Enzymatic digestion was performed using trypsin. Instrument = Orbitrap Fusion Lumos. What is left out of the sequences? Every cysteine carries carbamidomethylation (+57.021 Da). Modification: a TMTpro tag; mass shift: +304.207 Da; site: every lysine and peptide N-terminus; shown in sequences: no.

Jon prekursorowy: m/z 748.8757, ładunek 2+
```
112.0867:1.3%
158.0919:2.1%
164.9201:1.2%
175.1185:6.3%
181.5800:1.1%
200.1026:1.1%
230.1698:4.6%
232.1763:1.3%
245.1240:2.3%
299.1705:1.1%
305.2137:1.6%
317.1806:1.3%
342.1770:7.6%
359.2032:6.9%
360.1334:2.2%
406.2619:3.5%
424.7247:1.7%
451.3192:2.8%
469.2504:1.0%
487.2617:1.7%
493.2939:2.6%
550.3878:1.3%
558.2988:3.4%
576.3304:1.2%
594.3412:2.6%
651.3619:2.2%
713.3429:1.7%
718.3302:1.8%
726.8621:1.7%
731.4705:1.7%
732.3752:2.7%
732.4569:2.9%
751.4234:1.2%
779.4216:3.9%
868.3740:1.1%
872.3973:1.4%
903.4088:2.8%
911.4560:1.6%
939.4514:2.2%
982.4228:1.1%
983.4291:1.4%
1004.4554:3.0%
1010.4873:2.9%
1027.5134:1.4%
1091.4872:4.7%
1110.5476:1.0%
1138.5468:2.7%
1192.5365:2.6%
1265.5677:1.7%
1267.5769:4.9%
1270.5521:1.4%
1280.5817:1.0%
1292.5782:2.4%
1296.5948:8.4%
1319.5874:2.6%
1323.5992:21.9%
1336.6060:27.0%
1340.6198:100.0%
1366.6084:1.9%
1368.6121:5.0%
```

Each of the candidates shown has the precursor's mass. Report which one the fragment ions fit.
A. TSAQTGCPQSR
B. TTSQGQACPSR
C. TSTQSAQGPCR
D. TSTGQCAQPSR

TSTGQCAQPSR, choice D.

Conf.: 99%
Identified fragments:
ion	m/z
immonium R-NH3	112.0867
y(1)-NH3	158.0919
y(1)	175.1185
y(2)-NH3	245.1240
cleaved tag	305.2137
y(3)-NH3	342.1770
y(3)	359.2032
int. QCA	360.1334
b(1)	406.2619
y(4)-H2O	469.2504
y(4)	487.2617
b(2)	493.2939
y(5)	558.2988
b(3)-H2O	576.3304
b(3)	594.3412
b(4)	651.3619
y(6)	718.3302
a(5)	751.4234
b(5)	779.4216
y(8)	903.4088
a(6)	911.4560
b(6)	939.4514
y(9)	1004.4554
b(7)	1010.4873
y(10)	1091.4872
a(8)	1110.5476
b(8)	1138.5468